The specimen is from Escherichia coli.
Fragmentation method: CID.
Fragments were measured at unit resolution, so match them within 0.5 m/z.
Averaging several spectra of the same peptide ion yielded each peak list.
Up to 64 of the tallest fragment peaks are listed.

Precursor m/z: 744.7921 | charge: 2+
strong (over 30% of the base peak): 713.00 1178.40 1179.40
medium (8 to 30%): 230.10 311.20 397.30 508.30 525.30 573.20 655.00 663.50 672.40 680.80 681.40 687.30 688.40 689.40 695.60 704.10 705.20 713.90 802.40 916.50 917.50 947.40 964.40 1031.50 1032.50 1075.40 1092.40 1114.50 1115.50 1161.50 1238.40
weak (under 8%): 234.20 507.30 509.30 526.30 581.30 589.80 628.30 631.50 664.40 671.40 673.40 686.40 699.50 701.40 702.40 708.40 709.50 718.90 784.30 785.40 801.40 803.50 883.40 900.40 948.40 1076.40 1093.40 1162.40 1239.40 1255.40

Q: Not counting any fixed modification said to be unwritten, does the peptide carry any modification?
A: Yes, it has oxidation on M2 and oxidation on M3.

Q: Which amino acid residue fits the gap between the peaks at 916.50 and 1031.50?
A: The step is 115.00; aspartate (D) has residue mass 115.03 and matches it.

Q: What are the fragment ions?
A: 234.20 y2 +SK, 397.30 y3 +Y, 525.30 y4 +Q, 688.40 y5 +Y, 802.40 y6 +N, 916.50 y7 +N, 1031.50 y8 +D, 1178.40 y9 +M[Oxidation], 589.80 y9^2+, 663.50 y10^2+ +M[Oxidation], 311.20 b2 +YM[Oxidation], 573.20 b4 +M[Oxidation]D, 687.30 b5 +N, 801.40 b6 +N, 964.40 b7 +Y, 1092.40 b8 +Q, 1255.40 b9 +Y, 508.30 y4-17, 671.40 y5-17, 1161.50 y9-17, 784.30 b6-17, 947.40 b7-17, 1075.40 b8-17, 1238.40 b9-17, 526.30 y4 isotope, 689.40 y5 isotope, 803.50 y6 isotope, 917.50 y7 isotope, 948.40 b7-17 isotope, 1032.50 y8 isotope, 1076.40 b8-17 isotope, 1093.40 b8 isotope, 1162.40 y9-17 isotope, 1179.40 y9 isotope, 1239.40 b9-17 isotope

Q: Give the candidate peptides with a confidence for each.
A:
1) YM[Oxidation]M[Oxidation]DNNYQYSK [99%]